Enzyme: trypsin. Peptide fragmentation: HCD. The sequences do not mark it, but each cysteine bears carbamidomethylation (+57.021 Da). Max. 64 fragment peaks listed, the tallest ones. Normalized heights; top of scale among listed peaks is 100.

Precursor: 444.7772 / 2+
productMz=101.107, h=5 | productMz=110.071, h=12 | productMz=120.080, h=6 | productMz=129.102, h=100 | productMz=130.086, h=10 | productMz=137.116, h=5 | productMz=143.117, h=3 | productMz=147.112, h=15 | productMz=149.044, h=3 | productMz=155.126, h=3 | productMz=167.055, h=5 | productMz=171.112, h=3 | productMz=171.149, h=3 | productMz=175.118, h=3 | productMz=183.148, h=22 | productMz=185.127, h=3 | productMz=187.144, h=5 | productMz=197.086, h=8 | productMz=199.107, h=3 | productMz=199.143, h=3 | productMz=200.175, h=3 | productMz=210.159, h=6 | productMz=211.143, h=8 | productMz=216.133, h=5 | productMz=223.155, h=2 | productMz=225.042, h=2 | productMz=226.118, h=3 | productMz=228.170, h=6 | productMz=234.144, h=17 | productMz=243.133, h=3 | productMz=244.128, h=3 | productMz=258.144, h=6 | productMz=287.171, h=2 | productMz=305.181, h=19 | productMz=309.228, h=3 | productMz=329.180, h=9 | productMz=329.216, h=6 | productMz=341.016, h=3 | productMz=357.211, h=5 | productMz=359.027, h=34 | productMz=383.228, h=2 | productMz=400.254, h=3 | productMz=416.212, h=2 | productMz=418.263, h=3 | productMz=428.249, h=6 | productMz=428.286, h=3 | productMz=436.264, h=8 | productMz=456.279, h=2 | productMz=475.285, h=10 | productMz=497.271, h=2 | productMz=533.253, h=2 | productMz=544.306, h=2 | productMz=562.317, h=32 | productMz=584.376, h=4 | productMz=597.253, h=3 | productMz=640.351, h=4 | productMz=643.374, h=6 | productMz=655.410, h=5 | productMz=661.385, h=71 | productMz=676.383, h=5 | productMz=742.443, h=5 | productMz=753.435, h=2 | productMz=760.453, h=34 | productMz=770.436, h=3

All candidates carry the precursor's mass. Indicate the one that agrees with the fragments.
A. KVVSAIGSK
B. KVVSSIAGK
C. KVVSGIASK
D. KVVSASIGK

It's C: KVVSGIASK. Matched b and y fragment ions: 9 for A, 7 for B, 12 for C and 7 for D.

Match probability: 99%
Marked peaks: 101.11 a1+ | 129.10 y1-H2O+ | 130.09 y1-NH3+ | 143.12 GI-CO internal | 147.11 y1+ | 171.11 GI internal | 171.15 VV-CO internal | 185.13 IA internal | 199.14 VV internal | 200.18 a2+ | 210.16 b2-H2O+ | 211.14 b2-NH3+ | 216.13 y2-H2O+ | 226.12 VSG-H2O internal | 228.17 b2+ | 234.14 y2+ | 244.13 VSG internal | 258.14 SGI internal | 287.17 y3-H2O+ | 305.18 y3+ | 309.23 b3-H2O+ | 329.18 SGIA internal | 357.21 VSGI internal | 400.25 y4-H2O+ | 418.26 y4+ | 436.26 parent-NH3++ | 475.29 y5+ | 544.31 y6-H2O+ | 562.32 y6+ | 584.38 b6+ | 643.37 y7-H2O+ | 655.41 b7+ | 661.39 y7+ | 742.44 b8+ | 760.45 y8+